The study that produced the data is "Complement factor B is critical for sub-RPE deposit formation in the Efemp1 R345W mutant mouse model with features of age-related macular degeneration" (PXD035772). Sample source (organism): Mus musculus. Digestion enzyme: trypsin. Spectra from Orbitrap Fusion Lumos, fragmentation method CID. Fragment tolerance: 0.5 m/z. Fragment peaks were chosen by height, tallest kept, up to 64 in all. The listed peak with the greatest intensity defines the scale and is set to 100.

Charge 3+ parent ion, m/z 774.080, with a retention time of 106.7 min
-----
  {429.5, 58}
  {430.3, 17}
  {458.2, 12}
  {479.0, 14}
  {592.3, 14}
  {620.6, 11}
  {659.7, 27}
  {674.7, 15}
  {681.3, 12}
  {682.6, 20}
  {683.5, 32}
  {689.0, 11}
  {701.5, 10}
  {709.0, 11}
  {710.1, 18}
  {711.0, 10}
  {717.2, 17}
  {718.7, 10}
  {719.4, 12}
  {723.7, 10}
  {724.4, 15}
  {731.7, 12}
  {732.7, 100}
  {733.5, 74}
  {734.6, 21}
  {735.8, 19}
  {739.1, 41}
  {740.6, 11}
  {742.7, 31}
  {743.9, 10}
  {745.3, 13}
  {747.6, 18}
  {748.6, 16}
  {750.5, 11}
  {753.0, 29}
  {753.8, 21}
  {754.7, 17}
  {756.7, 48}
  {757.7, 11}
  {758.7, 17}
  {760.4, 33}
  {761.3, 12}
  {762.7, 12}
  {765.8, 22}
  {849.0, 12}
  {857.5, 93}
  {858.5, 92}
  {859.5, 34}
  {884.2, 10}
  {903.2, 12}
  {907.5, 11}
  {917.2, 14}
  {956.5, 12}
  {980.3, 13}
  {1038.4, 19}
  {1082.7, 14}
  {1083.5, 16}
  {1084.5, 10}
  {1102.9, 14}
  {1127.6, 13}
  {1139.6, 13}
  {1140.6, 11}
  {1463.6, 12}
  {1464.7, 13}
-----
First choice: (tmt)-TQTTTM(ox)ATGPEVPPPW(kyn)K(tmt)
Certainty: very weak, 35%
Lower-ranked matches: none of these - moderate, 65%
Measured neutral mass: 2319.218 Da
Fragment annotation:
-----
  {429.5, 58} (y(5)++)
  {430.3, 17} (none)
  {458.2, 12} (none)
  {479.0, 14} (y(6)++)
  {592.3, 14} (y(8)++)
  {620.6, 11} (y(9)++)
  {659.7, 27} (none)
  {674.7, 15} (none)
  {681.3, 12} (none)
  {682.6, 20} (none)
  {683.5, 32} (none)
  {689.0, 11} (none)
  {701.5, 10} (none)
  {709.0, 11} (none)
  {710.1, 18} (none)
  {711.0, 10} (none)
  {717.2, 17} (none)
  {718.7, 10} (none)
  {719.4, 12} (none)
  {723.7, 10} (none)
  {724.4, 15} (none)
  {731.7, 12} (none)
  {732.7, 100} (b(12)++)
  {733.5, 74} (none)
  {734.6, 21} (none)
  {735.8, 19} (none)
  {739.1, 41} (none)
  {740.6, 11} (none)
  {742.7, 31} (none)
  {743.9, 10} (none)
  {745.3, 13} (b(5)-NH3)
  {747.6, 18} (none)
  {748.6, 16} (none)
  {750.5, 11} (none)
  {753.0, 29} (none)
  {753.8, 21} (none)
  {754.7, 17} (none)
  {756.7, 48} (none)
  {757.7, 11} (none)
  {758.7, 17} (none)
  {760.4, 33} (y(4))
  {761.3, 12} (y(4) isotope)
  {762.7, 12} (none)
  {765.8, 22} (none)
  {849.0, 12} (none)
  {857.5, 93} (y(5))
  {858.5, 92} (none)
  {859.5, 34} (none)
  {884.2, 10} (none)
  {903.2, 12} (none)
  {907.5, 11} (none)
  {917.2, 14} (none)
  {956.5, 12} (y(6))
  {980.3, 13} (b(7))
  {1038.4, 19} (none)
  {1082.7, 14} (none)
  {1083.5, 16} (none)
  {1084.5, 10} (none)
  {1102.9, 14} (none)
  {1127.6, 13} (none)
  {1139.6, 13} (none)
  {1140.6, 11} (none)
  {1463.6, 12} (b(12))
  {1464.7, 13} (b(12) isotope)
-----